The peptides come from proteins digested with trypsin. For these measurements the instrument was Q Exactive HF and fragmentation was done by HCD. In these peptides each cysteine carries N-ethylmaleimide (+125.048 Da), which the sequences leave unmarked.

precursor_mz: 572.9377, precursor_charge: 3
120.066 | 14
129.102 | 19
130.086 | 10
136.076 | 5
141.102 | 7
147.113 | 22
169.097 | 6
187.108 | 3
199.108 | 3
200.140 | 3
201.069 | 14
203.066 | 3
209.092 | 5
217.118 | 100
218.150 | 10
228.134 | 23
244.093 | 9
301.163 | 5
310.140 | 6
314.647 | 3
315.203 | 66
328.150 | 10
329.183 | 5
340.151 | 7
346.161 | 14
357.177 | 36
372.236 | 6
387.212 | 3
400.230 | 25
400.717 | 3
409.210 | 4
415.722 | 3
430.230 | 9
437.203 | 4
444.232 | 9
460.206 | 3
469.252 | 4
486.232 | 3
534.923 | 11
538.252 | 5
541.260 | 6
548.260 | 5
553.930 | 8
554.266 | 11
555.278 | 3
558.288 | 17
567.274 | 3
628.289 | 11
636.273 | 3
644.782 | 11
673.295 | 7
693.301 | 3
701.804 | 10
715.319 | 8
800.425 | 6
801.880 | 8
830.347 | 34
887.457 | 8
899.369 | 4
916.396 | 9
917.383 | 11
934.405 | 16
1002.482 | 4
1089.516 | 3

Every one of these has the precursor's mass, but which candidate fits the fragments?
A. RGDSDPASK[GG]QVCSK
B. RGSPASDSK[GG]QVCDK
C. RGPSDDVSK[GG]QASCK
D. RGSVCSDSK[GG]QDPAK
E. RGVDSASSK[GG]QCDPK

Choice D (RGSVCSDSK[GG]QDPAK). In terms of matched b and y ions, the counts are 2 for A, 3 for B, 2 for C, 19 for D and 3 for E.

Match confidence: secure
Fragment ions: 315.20 is y3, 830.35 is b7, 400.23 is b4, 147.11 is y1, 129.10 is y1-H2O, 558.29 is y5, 628.29 is b5, 917.38 is b8, 701.80 is b11^2+, 130.09 is y1-NH3, 218.15 is y2, 244.09 is int(QD), 430.23 is y4, 444.23 is y7^2+, 715.32 is b6, 887.46 is y7, 141.10 is int(PA-CO), 372.24 is a4, 541.26 is y5-NH3, 800.43 is y6, 169.10 is int(PA), 301.16 is b3, 899.37 is b8-H2O, 1002.48 is y8, 203.07 is int(SD), 200.14 is y2-H2O, 486.23 is int(K[GG]QD), 187.11 is int(SV), 1089.52 is y9, 314.65 is b5^2+, 400.72 is y6^2+